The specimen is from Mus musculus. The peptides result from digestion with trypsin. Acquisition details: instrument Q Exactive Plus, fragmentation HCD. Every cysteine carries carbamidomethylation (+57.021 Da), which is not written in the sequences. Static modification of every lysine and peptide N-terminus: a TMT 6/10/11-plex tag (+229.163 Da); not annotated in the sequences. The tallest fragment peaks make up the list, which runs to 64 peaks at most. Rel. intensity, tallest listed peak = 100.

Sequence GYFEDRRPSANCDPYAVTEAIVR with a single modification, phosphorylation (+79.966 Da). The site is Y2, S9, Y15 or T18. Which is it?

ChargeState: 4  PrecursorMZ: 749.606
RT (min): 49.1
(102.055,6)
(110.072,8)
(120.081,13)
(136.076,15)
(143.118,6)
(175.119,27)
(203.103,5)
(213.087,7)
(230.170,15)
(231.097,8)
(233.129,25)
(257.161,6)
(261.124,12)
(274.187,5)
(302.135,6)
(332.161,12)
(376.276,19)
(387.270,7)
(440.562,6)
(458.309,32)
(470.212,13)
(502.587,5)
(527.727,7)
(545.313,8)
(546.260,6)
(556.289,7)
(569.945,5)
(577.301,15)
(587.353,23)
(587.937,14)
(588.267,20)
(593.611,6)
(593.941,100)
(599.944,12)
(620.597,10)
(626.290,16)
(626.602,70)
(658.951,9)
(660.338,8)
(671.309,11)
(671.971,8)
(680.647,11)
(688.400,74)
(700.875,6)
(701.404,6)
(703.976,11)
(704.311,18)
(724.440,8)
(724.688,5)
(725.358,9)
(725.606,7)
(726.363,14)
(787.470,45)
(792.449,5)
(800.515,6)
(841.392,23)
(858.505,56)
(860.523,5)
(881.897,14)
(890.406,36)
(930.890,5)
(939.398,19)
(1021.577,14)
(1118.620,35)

b13^3 at 626.602, b13^2 at 939.398 and y10 at 1118.620 can be explained by S9 but not by Y15. b7^2 at 577.301, b4 at 726.363 and b5 at 841.392 can be matched with the modification on S9, but not with it on Y2. Modification at S9 explains b13^3 at 626.602, y6 at 688.400 and y8 at 858.505; modification at T18 does not. S9 bears the modification, and the peptide is GYFEDRRPS[+79.9663]ANCDPYAVTEAIVR.

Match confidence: 99%
Peak annotations:
ion	m/z
y1	175.12
y2	274.19
y3	387.27
y4	458.31
y5	587.35
y6	688.40
y7	787.47
y8	858.51
y9	1021.58
y10	1118.62
b4	726.36
b5	841.39
b7^2	577.30
b13^2	939.40
b13^3	626.60
b14^3	658.95
y2-NH3	257.16
b9-H3PO4^2	660.34
b13-H3PO4^2	890.41
b13-NH3^2	930.89
int TE-CO	203.10
int DP	213.09
int TE	231.10
int PY-CO	233.13
int PY	261.12
int TEA	302.14
int PYA	332.16
imm E	102.06
imm F	120.08
imm Y	136.08
intact tag	230.17